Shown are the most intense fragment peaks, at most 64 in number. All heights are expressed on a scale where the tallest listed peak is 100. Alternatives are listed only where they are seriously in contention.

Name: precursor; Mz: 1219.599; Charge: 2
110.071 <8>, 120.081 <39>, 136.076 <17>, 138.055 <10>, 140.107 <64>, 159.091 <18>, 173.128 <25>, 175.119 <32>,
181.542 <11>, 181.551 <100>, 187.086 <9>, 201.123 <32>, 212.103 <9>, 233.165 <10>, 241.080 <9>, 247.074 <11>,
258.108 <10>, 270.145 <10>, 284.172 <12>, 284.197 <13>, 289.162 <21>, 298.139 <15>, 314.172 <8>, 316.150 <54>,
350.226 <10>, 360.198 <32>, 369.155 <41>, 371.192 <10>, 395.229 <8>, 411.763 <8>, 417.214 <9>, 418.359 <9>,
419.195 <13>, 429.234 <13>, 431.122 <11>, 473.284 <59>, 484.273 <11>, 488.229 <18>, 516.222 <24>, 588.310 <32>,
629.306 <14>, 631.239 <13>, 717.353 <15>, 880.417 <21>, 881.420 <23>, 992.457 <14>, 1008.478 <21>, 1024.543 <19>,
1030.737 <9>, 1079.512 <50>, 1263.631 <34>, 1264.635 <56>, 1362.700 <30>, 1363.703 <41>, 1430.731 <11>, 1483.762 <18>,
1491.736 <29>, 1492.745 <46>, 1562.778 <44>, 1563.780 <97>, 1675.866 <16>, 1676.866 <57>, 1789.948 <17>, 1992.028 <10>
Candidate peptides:
1) SLDMDSIIAEVK[Carbamidomethyl]AQYEDIANR - 0.90
Modifications: carbamidomethylation on K12
Calculated mass: 2437.1795 Da
Explained intensity: 53%
Cleavages seen: 18 of 20
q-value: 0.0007
Protein's organism: Homo sapiens
Stretches of unproven order: S1-L2, D5-S6
Explained peaks:
136.076 imm(Y)
173.128 a2+
175.119 y1+
201.123 b2+
247.074 internal DM
289.162 y2+
298.139 b3-H2O+
314.172 internal IAE
316.150 b3+
360.198 y3+
429.234 internal DSII
473.284 y4+
588.310 y5+
631.239 b6-H2O+
717.353 y6+
880.417 y7+
881.420 y7+ iso1
1008.478 y8+
1079.512 y9+
1264.635 y10+
1363.703 y11+
1430.731 b13+
1492.745 y12+
1563.780 y13+
1676.866 y14+
1789.948 y15+
1992.028 y17+

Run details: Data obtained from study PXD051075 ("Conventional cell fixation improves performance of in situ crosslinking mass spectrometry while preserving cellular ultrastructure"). The study covers Escherichia coli and Homo sapiens. The sample: strain: A549; material: cells; treatment: 4% formaldehyde fixation; dose: 1 mM labeling reagent; time: 30 min labeling; medium: Ham's F-12K with 10% FBS. Proteolysis: trypsin. Mass spectrometer Orbitrap Eclipse, fragmentation HCD.